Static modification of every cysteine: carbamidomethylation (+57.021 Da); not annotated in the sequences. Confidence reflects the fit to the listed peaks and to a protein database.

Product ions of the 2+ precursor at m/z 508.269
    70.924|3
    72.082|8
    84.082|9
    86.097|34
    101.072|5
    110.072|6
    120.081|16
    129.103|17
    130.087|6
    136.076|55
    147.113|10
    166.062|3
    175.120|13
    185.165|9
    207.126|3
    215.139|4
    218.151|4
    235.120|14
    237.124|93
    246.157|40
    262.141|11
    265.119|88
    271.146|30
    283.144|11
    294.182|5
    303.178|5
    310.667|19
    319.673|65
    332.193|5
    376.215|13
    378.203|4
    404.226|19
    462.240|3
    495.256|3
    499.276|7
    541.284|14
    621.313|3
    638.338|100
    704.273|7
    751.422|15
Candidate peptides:
#1 TYLPHTAGR (99%)
Share of listed intensity explained: 78%
Bonds covered: 6 of 8
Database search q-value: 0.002
Protein: Small ribosomal subunit protein uS7 domain-containing protein (Esi_0046_0090, D7G1X8)
Protein positions: 76-84
Taxon: Ectocarpus siliculosus
Precursor neutral mass: 1014.523 Da
Peptide ends: one end was not made by the enzyme
Order not fixed by the main ion series: T1-Y2, A7-G8
Fragment matches:
638.338: y6
237.124: a2
265.119: b2
319.673: y6++
136.076: imm(Y)
86.097: imm(L/I)
271.146: y5++
310.667: y6-H2O++
404.226: y4
751.422: y7
235.120: internal PH
541.284: y5
376.215: y7++
175.120: y1
262.141: y5-H2O++
110.072: imm(H)
303.178: y3
378.203: b3
207.126: internal PH-CO
621.313: y6-NH3

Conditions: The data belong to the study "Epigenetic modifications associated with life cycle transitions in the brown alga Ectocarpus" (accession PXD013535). The sample under study is from Ectocarpus siliculosus. Sample conditions: strain: Ec32; material: histones from isolated nuclei; extract: acid-extracted histones, SDS-PAGE gel band, protease digest. The sample was digested using trypsin. MS/MS on Q Exactive HF-X, fragmentation by HCD.